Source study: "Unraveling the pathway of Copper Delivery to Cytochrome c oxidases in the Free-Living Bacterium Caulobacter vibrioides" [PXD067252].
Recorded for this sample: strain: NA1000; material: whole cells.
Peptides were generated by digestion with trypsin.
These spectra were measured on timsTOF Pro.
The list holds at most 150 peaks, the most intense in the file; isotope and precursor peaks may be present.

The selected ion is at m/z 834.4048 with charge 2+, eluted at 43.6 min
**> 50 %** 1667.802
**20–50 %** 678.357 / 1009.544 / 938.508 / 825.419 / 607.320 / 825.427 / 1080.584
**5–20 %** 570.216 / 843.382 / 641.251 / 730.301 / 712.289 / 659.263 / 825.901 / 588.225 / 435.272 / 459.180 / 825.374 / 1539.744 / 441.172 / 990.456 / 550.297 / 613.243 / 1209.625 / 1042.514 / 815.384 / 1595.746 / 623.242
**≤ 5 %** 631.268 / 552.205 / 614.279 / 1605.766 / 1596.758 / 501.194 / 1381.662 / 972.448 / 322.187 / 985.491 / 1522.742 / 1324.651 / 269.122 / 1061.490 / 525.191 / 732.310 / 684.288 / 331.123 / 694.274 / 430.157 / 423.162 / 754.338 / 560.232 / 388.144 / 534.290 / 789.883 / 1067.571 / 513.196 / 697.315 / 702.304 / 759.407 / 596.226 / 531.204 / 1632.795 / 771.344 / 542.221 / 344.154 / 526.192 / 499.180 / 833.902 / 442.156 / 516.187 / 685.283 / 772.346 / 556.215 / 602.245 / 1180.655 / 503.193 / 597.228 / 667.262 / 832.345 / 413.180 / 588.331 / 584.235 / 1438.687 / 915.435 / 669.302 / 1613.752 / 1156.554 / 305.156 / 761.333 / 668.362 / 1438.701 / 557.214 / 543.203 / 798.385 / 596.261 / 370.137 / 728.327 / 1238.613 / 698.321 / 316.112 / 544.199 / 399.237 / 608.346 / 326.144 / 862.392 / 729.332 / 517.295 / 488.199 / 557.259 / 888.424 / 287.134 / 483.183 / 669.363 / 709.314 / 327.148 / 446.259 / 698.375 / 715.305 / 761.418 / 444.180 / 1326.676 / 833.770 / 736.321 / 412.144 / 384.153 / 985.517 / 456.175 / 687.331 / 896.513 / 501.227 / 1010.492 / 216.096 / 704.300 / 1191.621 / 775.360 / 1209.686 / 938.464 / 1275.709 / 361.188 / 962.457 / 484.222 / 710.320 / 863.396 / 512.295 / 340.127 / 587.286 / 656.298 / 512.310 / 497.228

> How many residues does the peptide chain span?
It has 17 residues.

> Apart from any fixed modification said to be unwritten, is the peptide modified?
The answer is no.

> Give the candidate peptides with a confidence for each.
  AGTGGDEAALFAGDLFR (0.99)

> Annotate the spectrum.
ion	m/z
int(GTG)	216.096
b4-H2O	269.122
b4	287.134
int(DEA)	316.112
y2	322.187
b5-H2O	326.144
int(TGGD)	331.123
b5	344.154
y3	435.272
b6-H2O	441.172
b6	459.180
y4	550.297
a7	560.232
b7-H2O	570.216
b7	588.225
y5	607.320
a8	631.268
b8-H2O	641.251
b8	659.263
y6	678.357
a9	702.304
b9-H2O	712.289
b9	730.301
y16-H2O++	789.883
a10	815.384
b10-H2O	825.374
y7	825.427
b10	843.382
y8	938.508
a11	962.457
b11-H2O	972.448
b11	990.456
y9	1009.544
b12	1061.490
y10	1080.584
y11-H2O	1191.621
y11	1209.625
y12	1324.651
y13	1381.662
y14	1438.701
y15	1539.744
p	1667.802

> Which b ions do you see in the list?
b4, b5, b6, b7, b8, b9, b10, b11 and b12.

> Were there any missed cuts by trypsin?
Missed sites: 0.

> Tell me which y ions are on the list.
y2, y3, y4, y5, y6, y7, y8, y9, y10, y11, y12, y13, y14 and y15.